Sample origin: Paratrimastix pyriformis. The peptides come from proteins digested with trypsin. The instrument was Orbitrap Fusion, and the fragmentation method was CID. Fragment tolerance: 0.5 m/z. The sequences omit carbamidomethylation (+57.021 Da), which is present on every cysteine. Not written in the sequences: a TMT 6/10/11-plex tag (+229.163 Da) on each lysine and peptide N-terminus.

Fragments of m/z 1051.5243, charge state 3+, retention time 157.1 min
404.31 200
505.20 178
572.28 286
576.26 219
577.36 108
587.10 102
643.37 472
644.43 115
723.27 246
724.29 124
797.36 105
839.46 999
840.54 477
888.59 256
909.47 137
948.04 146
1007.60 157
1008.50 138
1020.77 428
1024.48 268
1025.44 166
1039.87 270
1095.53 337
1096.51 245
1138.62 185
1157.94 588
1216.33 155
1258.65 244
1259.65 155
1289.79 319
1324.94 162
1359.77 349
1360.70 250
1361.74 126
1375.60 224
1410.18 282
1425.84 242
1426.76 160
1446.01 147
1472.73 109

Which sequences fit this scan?
#1 SLAAAPVPAMGDDPASLTYADWFATSAAR (confidence 99%)

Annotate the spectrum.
{"y_4": 404.31, "y_5": 505.20, "b_4": 572.28, "y_6": 576.26, "y_6 M+1": 577.36, "b_5": 643.37, "b_5 M+1": 644.43, "y_7": 723.27, "y_7 M+1": 724.29, "b_15²⁺": 797.36, "b_7": 839.46, "b_7 M+1": 840.54, "b_17-H2O²⁺": 888.59, "y_8": 909.47, "b_18²⁺": 948.04, "b_9": 1007.60, "b_19-H2O²⁺": 1020.77, "y_9": 1024.48, "y_9 M+1": 1025.44, "y_10": 1095.53, "y_10 M+1": 1096.51, "b_10": 1138.62, "y_22²⁺": 1157.94, "y_11": 1258.65, "y_11 M+1": 1259.65, "b_24²⁺": 1324.94, "y_12": 1359.77, "y_12 M+1": 1360.70, "b_25²⁺": 1375.60, "b_13": 1425.84, "b_13 M+1": 1426.76, "y_13": 1472.73}

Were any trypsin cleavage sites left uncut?
It has none.